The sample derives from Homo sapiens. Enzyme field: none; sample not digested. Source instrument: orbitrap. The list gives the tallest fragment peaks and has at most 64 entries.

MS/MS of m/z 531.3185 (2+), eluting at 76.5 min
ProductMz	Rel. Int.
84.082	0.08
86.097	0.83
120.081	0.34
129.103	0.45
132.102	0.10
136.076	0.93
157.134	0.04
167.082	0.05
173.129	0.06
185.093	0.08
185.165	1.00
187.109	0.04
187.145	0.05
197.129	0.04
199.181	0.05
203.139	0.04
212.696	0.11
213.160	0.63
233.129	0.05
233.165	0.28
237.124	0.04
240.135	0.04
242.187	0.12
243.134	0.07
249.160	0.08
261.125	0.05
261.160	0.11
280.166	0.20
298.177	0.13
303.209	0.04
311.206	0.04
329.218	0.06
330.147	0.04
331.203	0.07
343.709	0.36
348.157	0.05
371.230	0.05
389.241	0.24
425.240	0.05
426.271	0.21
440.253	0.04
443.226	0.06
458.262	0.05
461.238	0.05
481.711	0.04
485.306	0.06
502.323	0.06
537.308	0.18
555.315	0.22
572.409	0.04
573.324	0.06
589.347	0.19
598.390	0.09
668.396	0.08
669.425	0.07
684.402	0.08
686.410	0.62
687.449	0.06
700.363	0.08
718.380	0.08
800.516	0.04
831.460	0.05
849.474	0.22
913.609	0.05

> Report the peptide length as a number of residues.
9 amino acid residues.

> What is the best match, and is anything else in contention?
1) VLYPSLKEI, 0.99

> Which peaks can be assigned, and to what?
- 132.102: y1
- 389.241: y3
- 502.323: y4
- 686.410: y6
- 343.709: y6(2+)
- 849.474: y7
- 425.240: y7(2+)
- 213.160: b2
- 243.134: y2-H2O
- 371.230: y3-H2O
- 668.396: y6-H2O
- 831.460: y7-H2O
- 185.165: a2
- 167.082: PS-H2O internal
- 185.093: PS internal
- 233.129: YP-CO internal
- 242.187: LK internal
- 261.125: YP internal
- 280.166: PSL-H2O internal
- 298.177: PSL internal
- 311.206: SLK-H2O internal
- 329.218: SLK internal
- 330.147: YPS-H2O internal
- 348.157: YPS internal
- 426.271: PSLK internal
- 458.262: SLKE internal
- 461.238: LYPS internal
- 555.315: PSLKE internal
- 84.082: imm K-NH3
- 86.097: imm L/I
- 136.076: imm Y

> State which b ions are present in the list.
b2.

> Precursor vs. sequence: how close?
Error in ppm: +5.3 (calculated m/z 531.3157).

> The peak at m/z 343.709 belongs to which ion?
What appears at m/z 343.709 is y6(2+), namely the last 6 residues (PSLKEI), charge 2+.